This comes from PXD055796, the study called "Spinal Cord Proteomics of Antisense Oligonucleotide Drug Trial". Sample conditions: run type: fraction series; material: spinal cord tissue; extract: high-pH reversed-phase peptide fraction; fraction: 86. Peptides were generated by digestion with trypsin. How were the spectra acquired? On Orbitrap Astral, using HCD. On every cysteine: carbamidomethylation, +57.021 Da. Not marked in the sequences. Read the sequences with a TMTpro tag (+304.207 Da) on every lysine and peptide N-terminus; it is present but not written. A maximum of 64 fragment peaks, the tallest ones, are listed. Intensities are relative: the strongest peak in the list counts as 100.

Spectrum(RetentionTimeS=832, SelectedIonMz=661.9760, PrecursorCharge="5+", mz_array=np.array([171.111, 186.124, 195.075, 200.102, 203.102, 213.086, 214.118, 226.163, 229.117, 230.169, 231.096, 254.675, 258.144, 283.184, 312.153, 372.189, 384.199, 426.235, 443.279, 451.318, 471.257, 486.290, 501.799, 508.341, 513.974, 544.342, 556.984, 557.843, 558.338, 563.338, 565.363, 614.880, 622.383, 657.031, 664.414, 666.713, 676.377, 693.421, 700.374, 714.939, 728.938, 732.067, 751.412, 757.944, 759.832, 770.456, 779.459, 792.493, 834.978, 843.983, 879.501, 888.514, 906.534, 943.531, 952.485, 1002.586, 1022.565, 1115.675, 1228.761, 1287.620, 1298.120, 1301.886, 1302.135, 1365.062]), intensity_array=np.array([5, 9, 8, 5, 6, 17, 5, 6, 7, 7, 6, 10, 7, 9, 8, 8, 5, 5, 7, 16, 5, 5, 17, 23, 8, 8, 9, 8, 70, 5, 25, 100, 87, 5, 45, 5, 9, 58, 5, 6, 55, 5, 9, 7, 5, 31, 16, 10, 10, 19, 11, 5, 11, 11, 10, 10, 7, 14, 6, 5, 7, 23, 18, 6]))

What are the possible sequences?
RAELVEIIVETEAQTGVSGINVAGGGK - 99%

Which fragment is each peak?
internal GI (171.111), internal NV-CO (186.124), internal AQ (200.102), internal ET-CO (203.102), internal ET-H2O (213.086), internal NV (214.118), y1++ (226.163), internal VE (229.117), internal ET (231.096), y2++ (254.675), internal TGV (258.144), y3++ (283.184), internal SGIN (372.189), y1 (451.318), b6++ (501.799), y2 (508.341), b7++ (558.338), y3 (565.363), b8++ (614.880), y4 (622.383), b9++ (664.414), y5 (693.421), b10++ (728.938), b11-H2O++ (770.456), b11++ (779.459), y6 (792.493), b12-H2O++ (834.978), b12++ (843.983), b13++ (879.501), y7 (906.534), b14++ (943.531), b6 (1002.586), b16++ (1022.565), b7 (1115.675), b8 (1228.761)

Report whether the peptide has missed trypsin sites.
1 skipped, after R1.